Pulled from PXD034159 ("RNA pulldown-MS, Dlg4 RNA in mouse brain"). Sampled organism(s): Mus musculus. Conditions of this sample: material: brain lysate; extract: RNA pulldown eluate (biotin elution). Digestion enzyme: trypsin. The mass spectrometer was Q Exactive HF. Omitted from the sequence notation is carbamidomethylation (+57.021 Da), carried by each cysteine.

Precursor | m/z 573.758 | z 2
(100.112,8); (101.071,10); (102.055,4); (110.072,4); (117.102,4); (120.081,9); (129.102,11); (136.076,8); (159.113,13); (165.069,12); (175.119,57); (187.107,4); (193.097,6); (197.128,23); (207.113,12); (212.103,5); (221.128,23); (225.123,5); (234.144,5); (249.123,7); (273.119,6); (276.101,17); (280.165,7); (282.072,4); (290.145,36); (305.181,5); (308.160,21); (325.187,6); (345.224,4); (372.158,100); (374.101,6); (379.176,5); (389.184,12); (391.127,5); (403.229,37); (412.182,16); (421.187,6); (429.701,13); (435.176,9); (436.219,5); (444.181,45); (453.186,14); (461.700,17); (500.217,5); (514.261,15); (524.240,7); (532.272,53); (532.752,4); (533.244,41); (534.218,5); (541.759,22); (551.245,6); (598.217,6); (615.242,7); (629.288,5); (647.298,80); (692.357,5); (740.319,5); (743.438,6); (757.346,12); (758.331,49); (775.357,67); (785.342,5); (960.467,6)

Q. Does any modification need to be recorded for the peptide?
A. Yes, the peptide has cyclisation to pyroglutamate on the N-terminus and oxidation on M3.

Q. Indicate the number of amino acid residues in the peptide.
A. Number of residues: 9.

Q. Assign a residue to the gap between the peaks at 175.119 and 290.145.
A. Measured gap 115.026 versus residue mass 115.027: a match to aspartate (D).

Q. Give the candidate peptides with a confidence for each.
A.
- (pyro)-QLM(ox)QDELDR (near certain, 99%)

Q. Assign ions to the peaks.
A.
- b3, 372.158
- y5, 647.298
- y6, 775.357
- y1, 175.119
- y4, 532.272
- y6-NH3, 758.331
- y3, 403.229
- y2, 290.145
- a2, 197.128
- p-CH4SO²⁺, 541.759
- b3-CH4SO, 308.160
- int M(ox)Q, 276.101
- y7²⁺, 461.700
- y4-H2O, 514.261
- y7-NH3²⁺, 453.186
- y7-CH4SO²⁺, 429.701
- int LM(ox)Q, 389.184
- y6-H2O, 757.346
- b2-H2O, 207.113
- imm(Q), 101.071
- b5, 615.242
- b5-CH4SO, 551.245
- y2-NH3, 273.119
- b5-NH3, 598.217
- b2, 225.123
- y5-H2O, 629.288
- b4, 500.217
- b4-CH4SO, 436.219
- y6-H2O²⁺, 379.176
- int M(ox)QD, 391.127
- imm(E), 102.055